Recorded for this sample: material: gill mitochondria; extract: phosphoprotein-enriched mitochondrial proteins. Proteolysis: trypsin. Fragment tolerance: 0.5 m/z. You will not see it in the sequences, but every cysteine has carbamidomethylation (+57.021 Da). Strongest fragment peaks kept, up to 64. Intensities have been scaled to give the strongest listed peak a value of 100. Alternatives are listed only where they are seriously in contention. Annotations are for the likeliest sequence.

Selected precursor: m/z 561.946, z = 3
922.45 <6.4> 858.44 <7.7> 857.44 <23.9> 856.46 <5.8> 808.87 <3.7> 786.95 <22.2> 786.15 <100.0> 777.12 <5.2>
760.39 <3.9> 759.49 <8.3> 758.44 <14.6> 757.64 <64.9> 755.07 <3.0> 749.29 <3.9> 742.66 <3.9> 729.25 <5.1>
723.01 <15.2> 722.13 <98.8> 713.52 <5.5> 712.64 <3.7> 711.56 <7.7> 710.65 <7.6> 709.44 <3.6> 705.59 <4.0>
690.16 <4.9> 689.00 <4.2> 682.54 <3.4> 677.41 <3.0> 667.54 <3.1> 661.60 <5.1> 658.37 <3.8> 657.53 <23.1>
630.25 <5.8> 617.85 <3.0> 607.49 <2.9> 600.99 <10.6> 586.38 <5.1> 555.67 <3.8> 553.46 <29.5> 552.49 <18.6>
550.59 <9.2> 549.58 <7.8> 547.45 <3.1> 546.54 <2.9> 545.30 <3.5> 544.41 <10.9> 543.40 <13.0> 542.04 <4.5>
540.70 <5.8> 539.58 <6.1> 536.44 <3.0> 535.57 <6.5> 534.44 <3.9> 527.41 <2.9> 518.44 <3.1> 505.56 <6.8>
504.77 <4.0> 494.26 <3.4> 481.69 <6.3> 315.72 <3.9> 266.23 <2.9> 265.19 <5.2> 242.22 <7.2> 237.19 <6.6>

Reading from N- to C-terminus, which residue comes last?
That is lysine (K).

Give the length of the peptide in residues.
14 residues.

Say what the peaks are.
[(786.15, "y13++"), (722.13, "y11++"), (757.64, "y12++"), (657.53, "y10++"), (543.40, "y8++"), (600.99, "y9++"), (242.22, "b3"), (856.46, "b8")]

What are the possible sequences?
LGAEIDEQYENFKK (99%)

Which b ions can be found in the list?
b3 and b8.